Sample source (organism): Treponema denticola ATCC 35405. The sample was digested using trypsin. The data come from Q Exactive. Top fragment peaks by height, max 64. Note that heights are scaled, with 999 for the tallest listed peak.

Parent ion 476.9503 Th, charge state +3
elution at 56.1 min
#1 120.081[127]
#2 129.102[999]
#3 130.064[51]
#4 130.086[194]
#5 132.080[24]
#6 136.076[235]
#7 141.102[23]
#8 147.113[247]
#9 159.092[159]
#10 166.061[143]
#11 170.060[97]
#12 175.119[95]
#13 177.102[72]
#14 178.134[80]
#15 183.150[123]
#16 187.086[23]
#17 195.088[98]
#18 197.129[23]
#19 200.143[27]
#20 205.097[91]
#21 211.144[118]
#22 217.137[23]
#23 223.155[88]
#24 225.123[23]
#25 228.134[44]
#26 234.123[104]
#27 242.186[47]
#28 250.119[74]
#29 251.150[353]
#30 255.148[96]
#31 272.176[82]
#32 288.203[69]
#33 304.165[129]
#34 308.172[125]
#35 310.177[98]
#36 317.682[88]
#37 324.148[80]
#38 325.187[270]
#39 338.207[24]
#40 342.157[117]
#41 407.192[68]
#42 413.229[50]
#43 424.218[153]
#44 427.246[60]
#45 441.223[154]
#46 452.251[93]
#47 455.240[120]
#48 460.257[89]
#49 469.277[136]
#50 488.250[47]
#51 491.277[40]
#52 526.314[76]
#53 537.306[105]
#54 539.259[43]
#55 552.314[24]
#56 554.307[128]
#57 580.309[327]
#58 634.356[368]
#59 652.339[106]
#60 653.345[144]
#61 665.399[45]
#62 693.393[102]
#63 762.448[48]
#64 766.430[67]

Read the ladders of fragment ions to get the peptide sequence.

Precursor: m/z 476.9503; charge: 3+; neutral mass: 1427.829 Da.

From the C-terminus, the y series, with water plus one proton (19.018) as its origin:
y1 147.113: +128.095 = K
y2 310.177: +163.064 = Y
y3 424.218: +114.041 = N
y4 537.306: +113.088 = L/I
y5 634.356: +97.050 = P
y6 762.448: +128.092 = K
From: last y ion; to: whole peptide (MH+); difference: 666.39 = a stretch of undetermined residues

b ladder from the N-terminus, baseline proton = 1.007:
b2 251.150: +250.143 = a gap that fits H + L/I (order open)
b3 308.172: +57.022 = G
b4 455.240: +147.068 = F
b5 554.307: +99.067 = V

From b 554.307, y 762.448 and the neutral mass: 113.09 = L/I

What the steps support is <gap 250.143>GFVLKPLNYK; they leave the rest open. Each L may be isoleucine.

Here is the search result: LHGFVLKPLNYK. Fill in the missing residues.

250.143: LH, 250.143 by calculation
Total: 1427.829 Da calculated, 1427.829 Da from the precursor.

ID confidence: almost certain
Labelled peaks: 129.10 is y1-H2O | 634.36 is y5 | 251.15 is b2 | 325.19 is int. PLN | 147.11 is y1 | 136.08 is immonium Y | 130.09 is y1-NH3 | 441.22 is int. HGFV | 424.22 is y3 | 304.17 is int. GFV | 554.31 is b5 | 120.08 is immonium F | 308.17 is b3 | 455.24 is b4 | 342.16 is int. HGF | 537.31 is y4 | 310.18 is y2 | 223.16 is a2 | 317.68 is y5²⁺ | 526.31 is a5 | 407.19 is y3-NH3 | 427.25 is a4 | 762.45 is y6 | 488.25 is int. PLNY